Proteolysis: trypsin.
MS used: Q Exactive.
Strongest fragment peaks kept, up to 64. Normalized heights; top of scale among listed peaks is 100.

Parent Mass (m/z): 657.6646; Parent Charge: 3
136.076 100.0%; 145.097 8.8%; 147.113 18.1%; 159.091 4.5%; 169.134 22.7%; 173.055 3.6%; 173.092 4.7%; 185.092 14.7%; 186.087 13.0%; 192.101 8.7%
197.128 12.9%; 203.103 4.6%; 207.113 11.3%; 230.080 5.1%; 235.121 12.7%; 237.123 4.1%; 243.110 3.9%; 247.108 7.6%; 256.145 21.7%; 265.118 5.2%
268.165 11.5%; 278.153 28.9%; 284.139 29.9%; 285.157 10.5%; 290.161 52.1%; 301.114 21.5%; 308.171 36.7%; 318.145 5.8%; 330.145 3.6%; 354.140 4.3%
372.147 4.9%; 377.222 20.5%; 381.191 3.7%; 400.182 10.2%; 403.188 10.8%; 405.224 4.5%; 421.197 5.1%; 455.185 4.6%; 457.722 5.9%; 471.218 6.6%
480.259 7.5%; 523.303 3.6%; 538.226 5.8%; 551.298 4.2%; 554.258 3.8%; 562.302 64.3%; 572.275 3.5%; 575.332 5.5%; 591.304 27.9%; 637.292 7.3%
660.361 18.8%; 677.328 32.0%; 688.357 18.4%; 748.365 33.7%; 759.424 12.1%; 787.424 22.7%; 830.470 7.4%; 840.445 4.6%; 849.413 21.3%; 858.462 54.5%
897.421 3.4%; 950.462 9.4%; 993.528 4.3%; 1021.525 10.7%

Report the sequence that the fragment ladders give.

The neutral mass is 1969.972 Da for the 3+ precursor at m/z 657.6646.

Reading the y ions from the C-terminus, with water plus a proton (19.018) as the start:
y1 147.113: +128.095 = K
y2 278.153: +131.040 = M
y3 377.222: +99.069 = V
y5 562.302: +185.080 = perhaps A + N, or G + Q (order unknown)
y6 677.328: +115.026 = D
y7 748.365: +71.037 = A
y8 849.413: +101.048 = T
y9 950.462: +101.049 = T
Delta mass, final y ion to intact peptide (MH+): 1020.52 = a gap that this step does not resolve

From the N-terminus, the b series, with one proton (1.007) as its origin:
b 308.171: +307.164 = a gap that this step does not resolve
b 405.224: +97.053 = P
b 591.304: +186.080 = W
b 688.357: +97.053 = P
b 787.424: +99.067 = V
b 858.462: +71.038 = A
b 1021.525: +163.063 = Y

These steps get as far as [307.164]PWPVAYTTAD[185.080]VMK, leaving the gaps open.

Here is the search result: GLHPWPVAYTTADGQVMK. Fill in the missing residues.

307.164: GLH, 307.164 by calculation
185.080: GQ, 185.080 by calculation
Calculated mass 1969.972 Da; observed 1969.972 Da.

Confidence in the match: 0.99
Fragment matches: 136.08 [imm. Y] | 145.10 [int TA-CO] | 147.11 [y1] | 159.09 [imm. W] | 169.13 [int PV-CO] | 173.06 [int DG] | 173.09 [int TA] | 185.09 [int TT-H2O] | 186.09 [int GQ] | 197.13 [int PV] | 203.10 [int TT] | 235.12 [int HP] | 237.12 [int YT-CO] | 247.11 [int YT-H2O] | 256.15 [int PW-CO] | 265.12 [int YT] | 268.17 [int PVA] | 278.15 [y2] | 284.14 [int PW] | 285.16 [int GQV] | 290.16 [b3-H2O] | 301.11 [int DGQ] | 308.17 [b3] | 377.22 [y3] | 381.19 [int PWP] | 400.18 [int DGQV] | 405.22 [b4] | 421.20 [int HPW] | 480.26 [int PWPV] | 551.30 [int PWPVA] | 562.30 [y5] | 591.30 [b5] | 660.36 [a6] | 677.33 [y6] | 688.36 [b6] | 748.37 [y7] | 759.42 [a7] | 787.42 [b7] | 830.47 [a8] | 840.45 [b8-H2O] | 849.41 [y8] | 858.46 [b8] | 950.46 [y9] | 993.53 [a9] | 1021.53 [b9]